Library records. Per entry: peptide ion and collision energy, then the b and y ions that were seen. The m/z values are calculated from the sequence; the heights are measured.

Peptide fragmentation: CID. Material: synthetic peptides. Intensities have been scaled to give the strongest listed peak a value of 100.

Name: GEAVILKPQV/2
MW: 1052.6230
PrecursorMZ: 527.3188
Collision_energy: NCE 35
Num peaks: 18
187.071 11 b2
258.108 28 b3
343.198 51 y3
357.177 51 b4
398.768 2 y7^2
434.287 13 y8^2
468.779 43 b9^2
470.261 68 b5
471.293 96 y4
498.808 21 y9^2
583.345 79 b6
584.377 96 y5
697.461 100 y6
711.440 30 b7
796.529 15 y7
808.493 6 b8
867.566 9 y8
936.551 15 b9

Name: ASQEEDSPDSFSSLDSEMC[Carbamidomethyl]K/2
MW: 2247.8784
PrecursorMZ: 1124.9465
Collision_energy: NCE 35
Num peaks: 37
416.178 4 b4
438.184 12 y3
545.220 6 b5
567.227 6 y4
602.255 2 y10^2
654.259 27 y5
660.247 13 b6
747.279 24 b7
751.811 3 y13^2
769.286 40 y6
795.327 2 y14^2
844.332 2 b8
882.370 16 y7
917.361 4 y16^2
959.359 11 b9
969.402 35 y8
981.883 5 y17^2
1045.912 18 y18^2
1046.391 20 b10
1056.434 72 y9
1089.428 7 y19^2
1193.459 24 b11
1203.502 22 y10
1280.491 12 b12
1290.534 27 y11
1367.523 5 b13
1405.561 6 y12
1480.607 15 b14
1502.614 100 y13
1589.646 46 y14
1595.634 19 b15
1682.666 3 b16
1704.673 21 y15
1811.709 9 b17
1833.715 12 y16
1942.750 5 b18
1962.758 4 y17

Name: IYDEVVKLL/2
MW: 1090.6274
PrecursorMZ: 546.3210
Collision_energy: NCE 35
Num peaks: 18
245.186 31 y2
277.155 27 b2
373.281 55 y3
392.182 16 b3
408.247 3 y7^2
424.232 5 b7^2
472.349 45 y4
480.774 100 b8^2
489.779 4 y8^2
521.224 12 b4
571.418 23 y5
620.293 26 b5
700.460 16 y6
719.361 54 b6
815.487 100 y7
847.456 43 b7
960.540 57 b8
978.551 11 y8

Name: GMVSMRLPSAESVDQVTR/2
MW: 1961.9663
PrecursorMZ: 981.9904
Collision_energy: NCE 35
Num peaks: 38
375.170 4 b4
480.244 3 b9^2
503.294 62 y4
506.210 3 b5
515.762 2 b10^2
546.270 2 y10^2
580.284 3 b11^2
594.796 2 y11^2
618.321 6 y5
623.800 3 b12^2
651.338 3 y12^2
662.311 23 b6
717.389 4 y6
729.389 6 y13^2
730.847 7 b14^2
775.395 12 b7
794.909 7 y14^2
804.421 23 y7
838.425 7 y15^2
844.411 3 b16^2
872.448 19 b8
887.959 7 y16^2
894.935 2 b17^2
933.464 6 y8
953.480 23 y17^2
959.480 21 b9
1004.501 4 y9
1030.517 5 b10
1091.533 8 y10
1159.560 22 b11
1188.585 65 y11
1246.592 6 b12
1301.670 24 y12
1345.660 8 b13
1460.687 100 b14
1588.746 6 b15
1687.814 5 b16
1788.862 6 b17

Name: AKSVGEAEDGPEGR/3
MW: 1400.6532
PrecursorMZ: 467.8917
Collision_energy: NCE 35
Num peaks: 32
175.119 5 y1
200.139 10 b2
229.622 59 y4^2
232.140 29 y2
258.132 10 y5^2
286.656 7 b6^2
287.171 12 b3
315.646 73 y6^2
322.174 22 b7^2
361.183 15 y3
380.167 24 y7^2
386.240 76 b4
415.686 49 y8^2
443.261 24 b5
444.209 34 b9^2
458.236 100 y4
480.207 7 y9^2
508.718 34 y10^2
515.257 22 y5
521.246 7 b11^2
558.252 10 y11^2
572.304 54 b6
585.767 27 b12^2
601.768 27 y12^2
614.278 15 b13^2
630.284 95 y6
643.341 39 b7
759.327 10 y7
772.384 39 b8
830.364 2 y8
887.411 5 b9
944.432 12 b10

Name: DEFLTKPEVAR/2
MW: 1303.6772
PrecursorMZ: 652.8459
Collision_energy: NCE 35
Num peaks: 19
245.077 17 b2
246.156 2 y2
345.224 6 y3
350.211 2 y6^2
392.145 30 b3
400.735 3 y7^2
457.277 10 y8^2
474.267 2 y4
505.229 9 b4
530.811 65 y9^2
571.320 100 y5
595.332 41 y10^2
606.277 12 b5
699.415 38 y6
800.462 74 y7
913.547 19 y8
960.467 3 b8
1060.615 4 y9
1130.573 2 b10

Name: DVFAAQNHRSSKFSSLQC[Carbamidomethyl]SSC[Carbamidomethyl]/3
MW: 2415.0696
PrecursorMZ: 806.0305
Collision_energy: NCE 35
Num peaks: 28
266.081 11 y2
362.171 11 b3
433.208 5 b4
513.143 16 y4
607.289 11 b11^2
632.304 5 b6
641.202 11 y5
671.337 16 b12^2
689.292 5 y12^2
744.871 11 b13^2
746.347 16 b7
754.286 32 y6
767.343 21 y13^2
788.387 68 b14^2
831.903 11 b15^2
835.872 11 y14^2
888.445 32 b16^2
892.894 16 y15^2
928.350 5 y8
952.474 89 b17^2
956.923 11 y16^2
992.442 58 y17^2
1027.960 68 y18^2
1032.489 42 b18^2
1039.507 11 b9
1075.418 32 y9
1101.494 100 y19^2
1119.521 84 b20^2